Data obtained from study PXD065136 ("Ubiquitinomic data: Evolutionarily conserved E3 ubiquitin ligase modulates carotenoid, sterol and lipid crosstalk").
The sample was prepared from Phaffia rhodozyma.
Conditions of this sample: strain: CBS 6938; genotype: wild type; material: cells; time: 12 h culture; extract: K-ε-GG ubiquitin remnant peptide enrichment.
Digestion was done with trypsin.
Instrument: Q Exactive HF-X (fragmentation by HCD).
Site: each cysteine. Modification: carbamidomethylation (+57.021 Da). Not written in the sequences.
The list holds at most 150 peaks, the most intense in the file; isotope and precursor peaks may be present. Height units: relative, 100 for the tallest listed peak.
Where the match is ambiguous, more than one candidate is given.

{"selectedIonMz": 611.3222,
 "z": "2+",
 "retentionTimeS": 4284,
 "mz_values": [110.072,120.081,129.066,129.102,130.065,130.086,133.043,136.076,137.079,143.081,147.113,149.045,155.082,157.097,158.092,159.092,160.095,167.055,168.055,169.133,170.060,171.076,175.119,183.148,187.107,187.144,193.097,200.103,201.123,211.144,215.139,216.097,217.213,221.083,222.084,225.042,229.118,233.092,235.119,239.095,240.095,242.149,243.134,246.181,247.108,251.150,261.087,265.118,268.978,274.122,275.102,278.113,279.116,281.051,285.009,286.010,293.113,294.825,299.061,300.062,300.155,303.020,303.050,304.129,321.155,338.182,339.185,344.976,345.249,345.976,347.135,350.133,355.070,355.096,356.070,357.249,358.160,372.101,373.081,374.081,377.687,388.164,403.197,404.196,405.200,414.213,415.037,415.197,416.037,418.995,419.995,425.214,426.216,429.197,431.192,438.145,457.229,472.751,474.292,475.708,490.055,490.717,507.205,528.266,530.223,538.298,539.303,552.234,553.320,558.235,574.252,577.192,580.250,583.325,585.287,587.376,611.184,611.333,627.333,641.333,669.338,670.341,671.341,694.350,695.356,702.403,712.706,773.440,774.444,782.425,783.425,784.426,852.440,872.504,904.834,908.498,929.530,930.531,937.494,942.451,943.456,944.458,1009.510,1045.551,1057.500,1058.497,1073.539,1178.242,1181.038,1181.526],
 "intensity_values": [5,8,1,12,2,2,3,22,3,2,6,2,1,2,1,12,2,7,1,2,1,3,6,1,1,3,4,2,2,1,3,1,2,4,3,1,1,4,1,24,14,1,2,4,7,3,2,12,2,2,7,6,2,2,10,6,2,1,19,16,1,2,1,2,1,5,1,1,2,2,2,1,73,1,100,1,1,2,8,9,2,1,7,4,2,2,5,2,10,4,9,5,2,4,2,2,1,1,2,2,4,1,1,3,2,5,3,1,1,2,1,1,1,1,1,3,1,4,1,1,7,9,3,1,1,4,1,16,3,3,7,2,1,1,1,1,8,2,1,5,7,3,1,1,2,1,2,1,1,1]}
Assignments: y1 = 147.113 | y2 = 246.181 | y3 = 345.249 | y4 = 474.292 | y5 = 587.376 | y6 = 702.403 | y7 = 773.440 | y8 = 872.504 | y9 = 929.530 | b2 = 293.113 | b3 = 350.133 | y1-H2O = 129.102 | y1-NH3 = 130.086 | b2-H2O = 275.102 | b4-H2O = 431.192 | a2 = 265.118 | Y immonium = 136.076 | Y immonium isotope = 137.079 | y7 isotope = 774.444 | y9 isotope = 930.531
Suggested sequence: EYGVADIEVVK (prob. 99%)
PTMs: none
Formula: C55H88N12O19
Matched intensity: 16%
Bonds covered: 9 of 10
Protein match: GMP synthase [glutamine-hydrolyzing] (A0A0F7SW37)
Position in protein: 115-125
Measured neutral mass: 1220.630 Da
Residues whose order the peaks leave open: E1-Y2
Likely interfering peptide: YNCLMLSYR, 2+, precursor 610.28. Ions: y1 = 175.119 | b2 = 278.113 | y2 = 338.182 | y3 = 425.214 | b3 = 438.145 | y4 = 538.298 | y5 = 669.338 | y6 = 782.425 | y7 = 942.451